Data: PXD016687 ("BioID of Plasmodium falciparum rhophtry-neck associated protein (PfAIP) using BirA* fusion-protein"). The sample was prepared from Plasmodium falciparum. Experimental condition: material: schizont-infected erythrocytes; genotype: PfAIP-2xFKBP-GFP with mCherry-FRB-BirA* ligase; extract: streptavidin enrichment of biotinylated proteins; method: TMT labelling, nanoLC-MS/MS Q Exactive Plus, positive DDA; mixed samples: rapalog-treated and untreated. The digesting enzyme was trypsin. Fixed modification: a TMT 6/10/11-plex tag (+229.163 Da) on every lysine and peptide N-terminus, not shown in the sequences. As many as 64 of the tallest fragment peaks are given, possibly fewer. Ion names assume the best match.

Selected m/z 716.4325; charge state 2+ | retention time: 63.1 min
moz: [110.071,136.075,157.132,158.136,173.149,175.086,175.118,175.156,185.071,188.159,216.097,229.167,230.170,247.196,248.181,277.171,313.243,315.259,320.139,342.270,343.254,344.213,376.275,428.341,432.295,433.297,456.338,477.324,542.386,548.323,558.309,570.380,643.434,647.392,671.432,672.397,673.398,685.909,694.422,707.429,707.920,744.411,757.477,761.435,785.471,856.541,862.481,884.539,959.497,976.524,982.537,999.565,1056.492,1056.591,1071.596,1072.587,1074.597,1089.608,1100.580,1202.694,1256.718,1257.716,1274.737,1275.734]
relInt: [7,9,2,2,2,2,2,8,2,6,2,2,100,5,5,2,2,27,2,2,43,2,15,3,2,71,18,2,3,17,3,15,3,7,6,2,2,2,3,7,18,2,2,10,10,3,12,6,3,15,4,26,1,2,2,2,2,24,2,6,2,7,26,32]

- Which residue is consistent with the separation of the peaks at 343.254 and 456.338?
  The distance between the peaks is 113.084, which fits the residue mass of leucine or isoleucine (L/I), 113.084.

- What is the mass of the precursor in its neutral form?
  Taking the proton mass 1.00728 off the m/z and then multiplying by 2 gives 1430.850 Da.

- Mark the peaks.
  376.275 y1, 433.297 y2, 548.323 y3, 647.392 y4, 761.435 y5, 862.481 y6, 976.524 y7, 1089.608 y8, 343.254 b1, 456.338 b2, 570.380 b3, 671.432 b4, 785.471 b5, 884.539 b6, 999.565 b7, 1056.591 b8, 744.411 y5-NH3, 959.497 y7-NH3, 1071.596 y8-H2O, 1072.587 y8-NH3, 982.537 b7-NH3, 315.259 a1, 428.341 a2, 542.386 a3, 643.434 a4, 757.477 a5, 856.541 a6, 707.429 prec-H2O(2+), 707.920 prec-NH3(2+), 216.097 internal NT, 230.170 whole tag

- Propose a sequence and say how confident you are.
  ILNTNVDGK (0.99)

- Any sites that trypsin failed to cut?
  Zero.

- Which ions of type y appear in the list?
  y1, y2, y3, y4, y5, y6, y7 and y8.

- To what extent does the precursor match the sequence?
  The deviation from the calculated m/z of 716.4322 is +0.4 ppm.

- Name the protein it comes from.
  40S ribosomal protein S18, putative (PF3D7_1126200, Q8IIA2), residues 17 to 25.